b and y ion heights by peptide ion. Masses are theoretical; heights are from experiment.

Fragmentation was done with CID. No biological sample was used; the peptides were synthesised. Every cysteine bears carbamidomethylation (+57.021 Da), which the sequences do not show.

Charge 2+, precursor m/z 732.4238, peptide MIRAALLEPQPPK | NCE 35
244.166 = 9.0 (y2)
245.132 = 2.0 (b2)
341.218 = 60.0 (y3)
401.233 = 4.0 (b3)
469.277 = 2.0 (y4)
472.270 = 3.0 (b4)
496.792 = 1.0 (y9²⁺)
498.289 = 3.0 (b9²⁺)
532.311 = 3.0 (y10²⁺)
543.307 = 3.0 (b5)
562.318 = 2.0 (b10²⁺)
566.330 = 28.0 (y5)
610.362 = 2.0 (y11²⁺)
610.845 = 6.0 (b11²⁺)
656.391 = 6.0 (b6)
659.371 = 3.0 (b12²⁺)
666.904 = 2.0 (y12²⁺)
695.372 = 9.0 (y6)
769.475 = 16.0 (b7)
808.456 = 4.0 (y7)
898.518 = 71.0 (b8)
921.540 = 4.0 (y8)
992.578 = 4.0 (y9)
995.571 = 3.0 (b9)
1063.615 = 5.0 (y10)
1123.629 = 100.0 (b10)

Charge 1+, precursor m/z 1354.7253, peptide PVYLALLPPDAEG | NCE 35
473.276 = 2.0 (b4)
488.199 = 2.0 (y5)
544.313 = 8.0 (b5)
585.251 = 100.0 (y6)
657.397 = 31.0 (b6)
698.336 = 8.0 (y7)
770.481 = 49.0 (b7)
811.420 = 2.0 (y8)
867.534 = 4.0 (b8)
882.457 = 1.0 (y9)
1079.614 = 2.0 (b10)
1150.651 = 8.0 (b11)
1158.604 = 1.0 (y11)
1279.693 = 10.0 (b12)

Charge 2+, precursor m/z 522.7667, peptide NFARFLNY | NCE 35
182.081 = 23.0 (y1)
245.132 = 3.0 (b4²⁺)
262.119 = 42.0 (b2)
296.124 = 42.0 (y2)
333.156 = 10.0 (b3)
375.208 = 4.0 (b6²⁺)
392.211 = 2.0 (y6²⁺)
409.208 = 10.0 (y3)
432.230 = 71.0 (b7²⁺)
465.745 = 12.0 (y7²⁺)
489.257 = 19.0 (b4)
556.277 = 13.0 (y4)
636.325 = 9.0 (b5)
712.378 = 21.0 (y5)
749.409 = 76.0 (b6)
783.415 = 100.0 (y6)
863.452 = 44.0 (b7)
930.483 = 1.0 (y7)

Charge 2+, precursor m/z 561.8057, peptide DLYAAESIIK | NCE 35
229.118 = 26.0 (b2)
260.197 = 6.0 (y2)
373.281 = 4.0 (y3)
392.182 = 39.0 (b3)
447.750 = 49.0 (y8²⁺)
460.313 = 15.0 (y4)
463.219 = 31.0 (b4)
504.292 = 1.0 (y9²⁺)
534.256 = 18.0 (b5)
589.356 = 29.0 (y5)
660.393 = 60.0 (y6)
663.298 = 10.0 (b6)
731.430 = 91.0 (y7)
750.330 = 4.0 (b7)
863.415 = 4.0 (b8)
894.493 = 100.0 (y8)
976.499 = 17.0 (b9)

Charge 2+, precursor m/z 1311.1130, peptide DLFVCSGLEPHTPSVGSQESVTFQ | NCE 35
376.187 = 1.0 (b3)
395.193 = 1.0 (y3)
475.255 = 3.0 (b4)
494.261 = 1.0 (y4)
581.293 = 1.0 (y5)
635.286 = 6.0 (b5)
710.336 = 2.0 (y6)
722.318 = 2.0 (b6)
779.339 = 7.0 (b7)
800.884 = 2.0 (y15²⁺)
838.394 = 2.0 (y7)
892.423 = 23.0 (b8)
925.426 = 2.0 (y8)
950.458 = 1.0 (y18²⁺)
982.448 = 9.0 (y9)
993.974 = 4.0 (y19²⁺)
1020.970 = 16.0 (b19²⁺)
1021.466 = 56.0 (b9)
1064.486 = 9.0 (b20²⁺)
1073.989 = 15.0 (y20²⁺)
1081.516 = 5.0 (y10)
1114.020 = 36.0 (b21²⁺)
1123.523 = 18.0 (y21²⁺)
1164.544 = 36.0 (b22²⁺)
1197.057 = 13.0 (y22²⁺)
1238.078 = 54.0 (b23²⁺)
1253.600 = 3.0 (y23²⁺)
1255.578 = 3.0 (b11)
1265.601 = 13.0 (y12)
1356.625 = 15.0 (b12)
1366.649 = 2.0 (y13)
1503.707 = 5.0 (y14)
1540.710 = 9.0 (b14)
1600.760 = 100.0 (y15)
1639.778 = 23.0 (b15)
1696.800 = 4.0 (b16)
1729.803 = 18.0 (y16)
1783.832 = 2.0 (b17)
1842.887 = 2.0 (y17)
1899.908 = 9.0 (y18)
1911.891 = 2.0 (b18)
1986.940 = 6.0 (y19)

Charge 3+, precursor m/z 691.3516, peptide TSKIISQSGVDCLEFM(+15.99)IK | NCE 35
260.197 = 2.2 (y2)
272.179 = 2.2 (b5²⁺)
315.695 = 8.8 (b6²⁺)
317.182 = 3.3 (b3)
407.232 = 6.6 (y3)
423.240 = 3.3 (b8²⁺)
430.266 = 4.4 (b4)
451.751 = 2.2 (b9²⁺)
478.733 = 5.5 (y7²⁺)
501.285 = 6.6 (b10²⁺)
536.246 = 12.1 (y8²⁺)
543.350 = 16.5 (b5)
554.301 = 23.1 (y4)
558.798 = 5.5 (b11²⁺)
585.780 = 8.8 (y9²⁺)
614.291 = 7.7 (y10²⁺)
630.382 = 7.7 (b6)
638.814 = 13.2 (b12²⁺)
657.807 = 22.0 (y11²⁺)
683.343 = 45.0 (y5)
695.356 = 3.3 (b13²⁺)
721.836 = 4.4 (y12²⁺)
758.441 = 6.6 (b7)
759.877 = 16.5 (b14²⁺)
765.352 = 20.9 (y13²⁺)
796.427 = 100.0 (y6)
821.894 = 7.7 (y14²⁺)
833.411 = 9.9 (b15²⁺)
845.473 = 5.5 (b8)
878.436 = 2.2 (y15²⁺)
902.494 = 13.2 (b9)
906.929 = 11.0 (b16²⁺)
942.484 = 5.5 (y16²⁺)
956.458 = 11.0 (y7)
963.471 = 39.6 (b17²⁺)
1001.563 = 8.8 (b10)
1071.485 = 19.8 (y8)
1116.589 = 2.2 (b11)
1170.553 = 2.2 (y9)

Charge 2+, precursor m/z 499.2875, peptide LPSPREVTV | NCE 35
211.144 = 9.0 (b2)
219.134 = 7.0 (y2)
298.176 = 4.0 (b3)
318.202 = 2.0 (y3)
390.224 = 3.0 (b7²⁺)
394.219 = 6.0 (y7²⁺)
440.748 = 12.0 (b8²⁺)
442.745 = 100.0 (y8²⁺)
551.330 = 3.0 (b5)
700.399 = 14.0 (y6)
779.441 = 11.0 (b7)
787.431 = 25.0 (y7)
880.489 = 6.0 (b8)
884.484 = 5.0 (y8)

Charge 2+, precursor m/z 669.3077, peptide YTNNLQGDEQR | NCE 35
265.118 = 5.0 (b2)
303.178 = 7.0 (y2)
379.161 = 2.0 (b3)
432.220 = 16.0 (y3)
493.204 = 9.0 (b4)
537.252 = 15.0 (y9²⁺)
547.247 = 11.0 (y4)
587.776 = 7.0 (y10²⁺)
604.269 = 100.0 (y5)
606.288 = 30.0 (b5)
732.327 = 76.0 (y6)
734.347 = 17.0 (b6)
791.368 = 1.0 (b7)
845.411 = 24.0 (y7)
906.395 = 7.0 (b8)
959.454 = 13.0 (y8)
1035.438 = 1.0 (b9)
1073.497 = 14.0 (y9)
1163.496 = 2.0 (b10)

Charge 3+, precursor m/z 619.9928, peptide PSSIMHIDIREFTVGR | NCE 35
272.124 = 2.0 (b3)
385.208 = 2.0 (b4)
432.257 = 3.0 (y4)
441.213 = 1.0 (b8²⁺)
489.280 = 100.0 (y8²⁺)
497.755 = 2.0 (b9²⁺)
516.249 = 2.0 (b5)
546.793 = 11.0 (y9²⁺)
575.805 = 6.0 (b10²⁺)
579.325 = 5.0 (y5)
603.336 = 12.0 (y10²⁺)
640.327 = 2.0 (b11²⁺)
653.308 = 3.0 (b6)
671.865 = 11.0 (y11²⁺)
708.367 = 3.0 (y6)
713.861 = 8.0 (b12²⁺)
737.385 = 26.0 (y12²⁺)
764.385 = 4.0 (b13²⁺)
766.392 = 7.0 (b7)
793.927 = 7.0 (y13²⁺)
813.919 = 2.0 (b14²⁺)
837.443 = 28.0 (y14²⁺)
842.430 = 4.0 (b15²⁺)
864.469 = 4.0 (y7)
880.959 = 10.0 (y15²⁺)
881.419 = 53.0 (b8)
977.553 = 2.0 (y8)
994.503 = 2.0 (b9)
1092.580 = 3.0 (y9)

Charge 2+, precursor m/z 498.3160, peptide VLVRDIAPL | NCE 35
213.160 = 4.0 (b2)
229.155 = 57.0 (y2)
300.192 = 10.0 (y3)
384.242 = 1.0 (b7²⁺)
392.240 = 1.0 (y7²⁺)
413.276 = 1.0 (y4)
432.769 = 14.0 (b8²⁺)
448.782 = 3.0 (y8²⁺)
468.329 = 4.0 (b4)
583.356 = 2.0 (b5)
684.404 = 3.0 (y6)
696.440 = 18.0 (b6)
767.477 = 100.0 (b7)
783.472 = 13.0 (y7)

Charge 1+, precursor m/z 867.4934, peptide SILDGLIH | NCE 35
269.161 = 30.3 (y2)
314.207 = 6.1 (b3)
382.245 = 9.1 (y3)
429.234 = 33.3 (b4)
439.266 = 54.5 (y4)
486.256 = 9.1 (b5)
554.293 = 36.4 (y5)
599.340 = 100.0 (b6)
667.377 = 75.8 (y6)
712.424 = 60.6 (b7)

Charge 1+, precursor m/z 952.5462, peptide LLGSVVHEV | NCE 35
384.188 = 36.0 (y3)
470.297 = 2.0 (b5)
483.256 = 17.0 (y4)
569.366 = 3.0 (b6)
582.325 = 3.0 (y5)
669.357 = 5.0 (y6)
706.425 = 56.0 (b7)
726.378 = 20.0 (y7)
835.467 = 100.0 (b8)
839.462 = 2.0 (y8)